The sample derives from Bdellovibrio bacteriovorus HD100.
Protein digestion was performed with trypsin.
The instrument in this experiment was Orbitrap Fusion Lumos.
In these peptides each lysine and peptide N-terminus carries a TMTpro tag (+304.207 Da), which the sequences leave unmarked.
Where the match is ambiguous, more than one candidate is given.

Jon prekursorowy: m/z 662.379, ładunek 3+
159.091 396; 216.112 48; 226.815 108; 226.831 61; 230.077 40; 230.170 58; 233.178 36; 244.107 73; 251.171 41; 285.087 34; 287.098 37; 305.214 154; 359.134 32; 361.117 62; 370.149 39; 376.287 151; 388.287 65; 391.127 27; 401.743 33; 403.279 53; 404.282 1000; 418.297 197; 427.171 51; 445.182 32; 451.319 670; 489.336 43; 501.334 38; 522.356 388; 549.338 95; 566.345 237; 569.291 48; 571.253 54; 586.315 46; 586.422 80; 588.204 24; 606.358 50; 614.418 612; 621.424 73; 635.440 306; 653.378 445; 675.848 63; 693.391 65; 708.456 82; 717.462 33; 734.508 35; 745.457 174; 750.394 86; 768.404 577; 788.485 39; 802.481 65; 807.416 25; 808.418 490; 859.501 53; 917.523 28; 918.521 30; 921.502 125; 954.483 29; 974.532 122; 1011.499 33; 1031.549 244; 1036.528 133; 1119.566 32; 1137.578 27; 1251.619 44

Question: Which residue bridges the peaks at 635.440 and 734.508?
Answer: A residue mass of 99.068, that of valine (V), matches the observed gap of 99.068.

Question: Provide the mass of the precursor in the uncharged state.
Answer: Mass (neutral) 1984.115 Da, computed as (m/z − 1.00728) × 3.

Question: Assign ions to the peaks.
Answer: 451.319 is y1; 522.356 is y2; 635.440 is y3; 734.508 is y4; 418.297 is b1; 549.338 is b2; 606.358 is b3; 693.391 is b4; 808.418 is b5; 921.502 is b6; 1036.528 is b7; 1137.578 is b8; 1251.619 is b9; 1119.566 is b8-18; 391.127 is int. MGSD; 305.214 is tag ion

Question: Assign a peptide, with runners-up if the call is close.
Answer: IMGSDIDTNVLAK, probability 99%
Probably co-isolated: IALGEEGPGFSGIK, 3+, precursor 661.72. Ions: 489.336 is b2; 621.424 is y3; 708.456 is y4; 788.485 is b5; 917.523 is b6